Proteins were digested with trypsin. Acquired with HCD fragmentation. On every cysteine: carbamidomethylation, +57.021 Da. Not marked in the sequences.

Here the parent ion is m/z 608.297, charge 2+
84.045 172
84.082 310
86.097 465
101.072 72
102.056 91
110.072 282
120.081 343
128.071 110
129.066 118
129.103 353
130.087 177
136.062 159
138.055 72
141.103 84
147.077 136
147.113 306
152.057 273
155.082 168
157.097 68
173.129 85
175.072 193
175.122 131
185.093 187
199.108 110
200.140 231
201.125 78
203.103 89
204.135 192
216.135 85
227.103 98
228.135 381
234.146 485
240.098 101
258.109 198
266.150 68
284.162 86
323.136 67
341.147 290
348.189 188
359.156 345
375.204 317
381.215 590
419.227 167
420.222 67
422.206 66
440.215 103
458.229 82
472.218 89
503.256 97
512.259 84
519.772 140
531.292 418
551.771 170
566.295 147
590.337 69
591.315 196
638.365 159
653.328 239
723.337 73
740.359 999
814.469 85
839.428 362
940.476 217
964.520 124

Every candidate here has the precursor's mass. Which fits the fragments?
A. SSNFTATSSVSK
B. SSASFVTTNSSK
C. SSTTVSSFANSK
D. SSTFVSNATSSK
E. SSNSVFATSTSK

C, which is SSTTVSSFANSK. Count of matched b and y ions: 3 for A, 3 for B, 11 for C, 5 for D and 3 for E.

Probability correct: 99%
Marked peaks: {"740.359": "y7", "234.146": "y2", "839.428": "y8", "129.103": "y1-H2O", "359.156": "b4-H2O", "120.081": "imm F", "84.082": "imm K-NH3", "147.113": "y1", "653.328": "y6", "940.476": "y9", "258.109": "b3-H2O", "175.072": "b2", "348.189": "y3", "130.087": "y1-NH3", "419.227": "y4", "566.295": "y5", "147.077": "a2", "216.135": "y2-H2O", "512.259": "y10-H2O 2+", "458.229": "b5-H2O", "723.337": "y7-NH3", "420.222": "y8 2+"}